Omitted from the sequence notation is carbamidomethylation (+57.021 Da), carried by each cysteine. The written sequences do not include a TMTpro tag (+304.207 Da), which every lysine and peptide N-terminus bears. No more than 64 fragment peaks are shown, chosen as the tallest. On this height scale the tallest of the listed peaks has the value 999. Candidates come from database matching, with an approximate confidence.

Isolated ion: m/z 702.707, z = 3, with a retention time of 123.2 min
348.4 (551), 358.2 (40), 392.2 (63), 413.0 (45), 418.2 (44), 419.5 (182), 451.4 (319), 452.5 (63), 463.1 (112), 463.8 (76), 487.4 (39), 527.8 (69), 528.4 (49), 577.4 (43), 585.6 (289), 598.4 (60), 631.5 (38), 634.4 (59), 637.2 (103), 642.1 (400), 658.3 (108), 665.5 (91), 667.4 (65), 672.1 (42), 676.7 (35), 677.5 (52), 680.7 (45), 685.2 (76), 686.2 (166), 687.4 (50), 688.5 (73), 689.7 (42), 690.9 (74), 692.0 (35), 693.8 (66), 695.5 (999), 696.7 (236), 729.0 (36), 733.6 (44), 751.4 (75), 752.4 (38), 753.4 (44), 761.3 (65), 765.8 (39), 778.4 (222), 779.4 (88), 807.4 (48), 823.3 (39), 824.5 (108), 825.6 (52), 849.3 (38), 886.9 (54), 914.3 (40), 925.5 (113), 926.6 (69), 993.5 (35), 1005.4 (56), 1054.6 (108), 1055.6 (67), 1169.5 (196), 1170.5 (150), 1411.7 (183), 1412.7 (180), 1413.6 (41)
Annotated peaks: 451.4 is y1 | 598.4 is y2 | 695.5 is y3 | 348.4 is y3^2 | 824.5 is y4 | 631.5 is b3 | 778.4 is b4 | 925.5 is b5 | 1054.6 is b6 | 527.8 is b6^2 | 1169.5 is b7 | 585.6 is b7^2 | 642.1 is b8^2 | 1411.7 is b9 | 677.5 is y3-18 | 452.5 is y1 M+1 | 696.7 is y3 M+1 | 779.4 is b4 M+1 | 825.6 is y4 M+1 | 926.6 is b5 M+1 | 1055.6 is b6 M+1 | 1170.5 is b7 M+1 | 1412.7 is b9 M+1
Ranking:
  NPDFFEDLEPFK: 0.99
Modifications: only the fixed ones; Cleavages seen: 9 of 11; Protein: Calnexin (Canx, P35564); Position in protein: 405-416; Precursor neutral mass: 2105.099 Da; Specificity: one end was not made by the enzyme; Order not fixed by the main ion series: N1-D3

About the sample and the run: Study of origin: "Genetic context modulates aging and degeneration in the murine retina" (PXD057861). Sample species: Mus musculus. The sample: material: retina; mixed conditions: nine mouse strains at 4, 12 and 18 months, both sexes, plus pooled carrier channel. Cleaved with trypsin. Run on Orbitrap Eclipse, fragmented with CID. Fragments were measured at unit resolution, so match them within 0.5 m/z.